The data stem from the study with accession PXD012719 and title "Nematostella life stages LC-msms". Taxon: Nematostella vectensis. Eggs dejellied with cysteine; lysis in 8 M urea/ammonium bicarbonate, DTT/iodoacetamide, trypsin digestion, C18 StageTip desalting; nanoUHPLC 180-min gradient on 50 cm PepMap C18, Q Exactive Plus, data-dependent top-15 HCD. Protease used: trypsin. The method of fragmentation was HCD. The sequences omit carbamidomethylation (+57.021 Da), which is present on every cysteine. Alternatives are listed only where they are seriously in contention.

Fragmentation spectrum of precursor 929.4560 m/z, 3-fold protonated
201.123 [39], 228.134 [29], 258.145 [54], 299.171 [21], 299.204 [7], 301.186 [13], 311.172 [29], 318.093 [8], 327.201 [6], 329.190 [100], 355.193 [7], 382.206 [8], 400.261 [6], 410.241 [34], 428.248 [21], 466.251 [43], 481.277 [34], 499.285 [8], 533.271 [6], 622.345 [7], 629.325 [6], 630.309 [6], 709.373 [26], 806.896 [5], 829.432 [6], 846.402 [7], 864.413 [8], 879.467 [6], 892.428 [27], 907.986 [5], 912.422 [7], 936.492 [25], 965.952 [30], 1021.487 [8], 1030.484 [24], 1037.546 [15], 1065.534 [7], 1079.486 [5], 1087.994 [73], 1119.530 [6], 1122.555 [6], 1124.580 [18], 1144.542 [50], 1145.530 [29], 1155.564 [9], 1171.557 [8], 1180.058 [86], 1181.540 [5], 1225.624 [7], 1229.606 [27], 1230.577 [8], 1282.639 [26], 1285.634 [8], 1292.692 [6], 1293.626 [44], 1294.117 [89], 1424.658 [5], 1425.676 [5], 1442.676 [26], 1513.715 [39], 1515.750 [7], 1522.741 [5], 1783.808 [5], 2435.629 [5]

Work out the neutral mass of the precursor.
Evaluating 3 × (m/z − 1.00728) gives 2785.346 Da.

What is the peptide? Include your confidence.
TVGAVAIDEFGNVACGTSTGGISGVHPGR - near certain

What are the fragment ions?
  329.190 y3
  466.251 y4
  622.345 y6
  709.373 y7
  355.193 y7^2
  879.467 y9
  936.492 y10
  1037.546 y11
  1124.580 y12
  1225.624 y13
  1282.639 y14
  1442.676 y15
  1513.715 y16
  806.896 y17^2
  892.428 y19^2
  965.952 y20^2
  1030.484 y21^2
  1087.994 y22^2
  1144.542 y23^2
  1180.058 y24^2
  1293.626 y27^2
  201.123 b2
  258.145 b3
  428.248 b5
  499.285 b6
  1424.658 y15-18
  1021.487 y21-18^2
  1079.486 y22-17^2
  1171.557 y24-17^2
  311.172 b4-18
  410.241 b5-18
  481.277 b6-18
  228.134 internal VGA
  299.171 internal GAVA
  327.201 internal VGAV
  1294.117 y27^2 M+1

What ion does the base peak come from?
It is y3 at m/z 329.190: the last 3 residues (PGR), charge 1+.

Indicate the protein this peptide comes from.
Isoaspartyl peptidase/L-asparaginase (NEMVEDRAFT_v1g114584, A7SDS7), residues 176 to 204.

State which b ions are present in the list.
b2, b3, b5 and b6.

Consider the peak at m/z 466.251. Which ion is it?
m/z 466.251, ion y4, the last 4 residues (HPGR), charge 1+.